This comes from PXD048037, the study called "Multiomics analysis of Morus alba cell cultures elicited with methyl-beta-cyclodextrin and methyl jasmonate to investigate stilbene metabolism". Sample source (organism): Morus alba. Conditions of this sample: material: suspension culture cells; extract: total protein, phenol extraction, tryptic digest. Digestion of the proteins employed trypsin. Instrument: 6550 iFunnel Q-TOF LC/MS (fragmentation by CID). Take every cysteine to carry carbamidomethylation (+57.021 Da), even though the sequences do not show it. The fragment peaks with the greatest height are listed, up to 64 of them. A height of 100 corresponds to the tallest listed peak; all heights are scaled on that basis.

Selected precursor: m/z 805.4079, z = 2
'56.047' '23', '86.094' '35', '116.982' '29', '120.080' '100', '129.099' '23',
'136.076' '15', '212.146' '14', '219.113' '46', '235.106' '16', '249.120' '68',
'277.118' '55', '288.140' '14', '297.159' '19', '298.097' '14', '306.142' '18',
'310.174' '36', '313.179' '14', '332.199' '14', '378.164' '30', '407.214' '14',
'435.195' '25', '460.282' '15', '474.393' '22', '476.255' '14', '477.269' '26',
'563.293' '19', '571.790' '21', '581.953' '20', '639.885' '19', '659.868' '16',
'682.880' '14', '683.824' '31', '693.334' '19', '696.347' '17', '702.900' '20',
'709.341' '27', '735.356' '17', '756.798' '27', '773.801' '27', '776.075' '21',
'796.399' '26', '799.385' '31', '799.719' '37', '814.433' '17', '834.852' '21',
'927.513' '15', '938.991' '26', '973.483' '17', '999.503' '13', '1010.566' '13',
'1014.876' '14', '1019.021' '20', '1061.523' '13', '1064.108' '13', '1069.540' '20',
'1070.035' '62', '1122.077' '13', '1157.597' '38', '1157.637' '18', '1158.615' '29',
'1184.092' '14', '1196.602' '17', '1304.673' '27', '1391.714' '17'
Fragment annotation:
310.174 → y2 +YK
814.433 → y6
927.513 → y7 +I
1157.597 → y9 +ET
1304.673 → y10 +F
1391.714 → y11 +S
696.347 → y11^2+
219.113 → b2 +FA
306.142 → b3 +S
796.399 → b7
1010.566 → y8-H2O
288.140 → b3-H2O
435.195 → b4-H2O
378.164 → int. FET
86.094 → Imm-L/I
120.080 → Imm-F
136.076 → Imm-Y
Peptide call: FASFETIVEYIYK
ID confidence: almost certain, 99%
Formula: C79H112N14O22; Precursor error: -3.9 ppm; Cleavages seen: 6 of 12